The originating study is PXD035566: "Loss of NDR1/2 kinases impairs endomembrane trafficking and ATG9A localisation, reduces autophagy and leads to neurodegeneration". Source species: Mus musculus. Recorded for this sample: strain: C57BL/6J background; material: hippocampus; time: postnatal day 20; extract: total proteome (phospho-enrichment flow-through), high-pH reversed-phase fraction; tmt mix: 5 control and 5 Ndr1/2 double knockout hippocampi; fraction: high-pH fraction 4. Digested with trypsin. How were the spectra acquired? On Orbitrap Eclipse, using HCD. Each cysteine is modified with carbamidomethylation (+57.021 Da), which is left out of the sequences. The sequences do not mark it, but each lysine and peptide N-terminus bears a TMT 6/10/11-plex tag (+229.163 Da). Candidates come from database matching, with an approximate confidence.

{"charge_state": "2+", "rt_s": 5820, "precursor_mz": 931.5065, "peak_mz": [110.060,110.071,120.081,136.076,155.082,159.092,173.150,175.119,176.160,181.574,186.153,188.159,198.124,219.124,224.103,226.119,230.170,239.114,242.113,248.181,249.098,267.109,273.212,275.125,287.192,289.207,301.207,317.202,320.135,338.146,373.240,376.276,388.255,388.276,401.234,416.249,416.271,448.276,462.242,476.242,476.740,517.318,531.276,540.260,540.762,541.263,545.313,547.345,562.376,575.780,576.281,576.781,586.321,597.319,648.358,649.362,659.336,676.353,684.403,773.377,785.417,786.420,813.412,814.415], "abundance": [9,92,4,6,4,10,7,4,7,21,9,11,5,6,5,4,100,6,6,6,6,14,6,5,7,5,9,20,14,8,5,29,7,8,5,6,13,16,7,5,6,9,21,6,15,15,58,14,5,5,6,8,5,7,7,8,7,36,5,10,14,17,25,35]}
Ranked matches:
1) WDQNPLTSESVK	99%
Modifications: only the fixed ones
Precursor error: -0.1 ppm
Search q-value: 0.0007
Species: Mus musculus
Neutral mass: 1860.998 Da
Order not fixed by the main ion series: P5-E9, S10-V11
Annotated peaks:
immonium W: 159.09
tag ion: 230.17
y1: 376.28
a1: 388.26
b1: 416.25
b2: 531.28
y3: 562.38
b3: 659.34
b4: 773.38